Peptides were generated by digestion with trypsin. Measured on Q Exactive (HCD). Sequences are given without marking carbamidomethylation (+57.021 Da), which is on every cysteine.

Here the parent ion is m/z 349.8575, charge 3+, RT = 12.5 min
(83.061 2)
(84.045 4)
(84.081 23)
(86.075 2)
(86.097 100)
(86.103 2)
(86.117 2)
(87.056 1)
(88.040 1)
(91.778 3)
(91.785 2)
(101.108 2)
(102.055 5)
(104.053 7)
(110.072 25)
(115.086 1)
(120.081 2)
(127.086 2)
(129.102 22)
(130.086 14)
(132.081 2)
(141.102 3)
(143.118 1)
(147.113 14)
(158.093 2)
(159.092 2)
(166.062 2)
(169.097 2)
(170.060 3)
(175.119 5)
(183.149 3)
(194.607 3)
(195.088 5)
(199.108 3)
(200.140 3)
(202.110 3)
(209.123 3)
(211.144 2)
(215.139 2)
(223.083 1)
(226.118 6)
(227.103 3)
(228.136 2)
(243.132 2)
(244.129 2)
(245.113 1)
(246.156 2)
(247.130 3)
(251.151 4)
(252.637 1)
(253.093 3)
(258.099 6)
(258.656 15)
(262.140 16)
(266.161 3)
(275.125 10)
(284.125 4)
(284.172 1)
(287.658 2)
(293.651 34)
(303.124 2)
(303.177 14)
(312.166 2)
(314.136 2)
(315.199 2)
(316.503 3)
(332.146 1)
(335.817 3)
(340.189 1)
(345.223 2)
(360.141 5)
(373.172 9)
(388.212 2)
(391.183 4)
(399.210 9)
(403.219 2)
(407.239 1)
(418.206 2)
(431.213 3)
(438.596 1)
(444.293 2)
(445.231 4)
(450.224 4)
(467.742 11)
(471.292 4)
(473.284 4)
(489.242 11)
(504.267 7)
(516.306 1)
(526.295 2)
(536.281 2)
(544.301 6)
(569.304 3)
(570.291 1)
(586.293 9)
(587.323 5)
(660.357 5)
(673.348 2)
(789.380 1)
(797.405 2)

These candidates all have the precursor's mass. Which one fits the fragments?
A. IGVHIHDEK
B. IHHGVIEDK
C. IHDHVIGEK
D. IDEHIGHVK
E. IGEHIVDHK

B, which is IHHGVIEDK.

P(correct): 99%
Fragment matches:
- 84.045: E-H2O immonium
- 84.081: K-NH3 immonium
- 86.097: L/I immonium
- 88.040: D immonium
- 101.108: K immonium
- 102.055: E immonium
- 110.072: H immonium
- 129.102: y1-H2O
- 130.086: y1-NH3
- 147.113: y1
- 194.607: b3(2+)
- 195.088: int HG
- 215.139: int IE-CO
- 243.132: int IE
- 244.129: y2-H2O
- 245.113: y2-NH3
- 247.130: int HH-CO
- 251.151: b2
- 252.637: y4(2+)
- 262.140: y2
- 275.125: int HH
- 332.146: int HHG
- 373.172: y3-H2O
- 388.212: b3
- 391.183: y3
- 399.210: y7(2+)
- 407.239: int HGVI
- 431.213: int HHGV
- 445.231: b4
- 467.742: y8(2+)
- 504.267: y4
- 516.306: a5
- 526.295: b5-H2O
- 544.301: b5
- 660.357: y6